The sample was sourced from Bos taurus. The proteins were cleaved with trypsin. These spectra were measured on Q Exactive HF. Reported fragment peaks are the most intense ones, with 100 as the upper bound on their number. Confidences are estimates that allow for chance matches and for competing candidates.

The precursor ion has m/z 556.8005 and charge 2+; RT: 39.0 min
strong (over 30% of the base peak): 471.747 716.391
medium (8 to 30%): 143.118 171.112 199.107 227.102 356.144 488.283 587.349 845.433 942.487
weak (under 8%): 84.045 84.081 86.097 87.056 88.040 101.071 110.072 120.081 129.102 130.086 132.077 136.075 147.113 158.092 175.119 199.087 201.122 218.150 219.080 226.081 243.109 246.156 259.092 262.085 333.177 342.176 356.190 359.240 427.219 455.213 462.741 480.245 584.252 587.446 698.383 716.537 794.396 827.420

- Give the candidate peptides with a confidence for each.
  {"AVPEEVELAR": "99%"}

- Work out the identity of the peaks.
  y1 (175.119); y2 (246.156); y3 (359.240); y4 (488.283); y5 (587.349); y6 (716.391); y7 (845.433); y8 (942.487); y8^2+ (471.747); b2 (171.112); y1-17 (158.092); y6-18 (698.383); y7-18 (827.420); y8-18^2+ (462.741); a2 (143.118); internal PE-28 (199.107); internal PE (227.102); internal EE (259.092); internal PEE (356.144); internal VPEE (455.213); internal PEEVE (584.252); E-18 immonium (84.045); L/I immonium (86.097)

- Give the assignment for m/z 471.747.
  That's y8^2+ at m/z 471.747, in other words the last 8 residues (PEEVELAR), charge 2+.

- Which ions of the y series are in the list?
  y1, y2, y3, y4, y5, y6, y7 and y8.

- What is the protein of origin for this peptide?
  Dihydropyrimidine dehydrogenase [NADP(+)] (DPYD, Q28007), residues 372 to 381.

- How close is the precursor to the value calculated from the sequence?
  Calculated m/z 556.8009 implies an error of -0.8 ppm.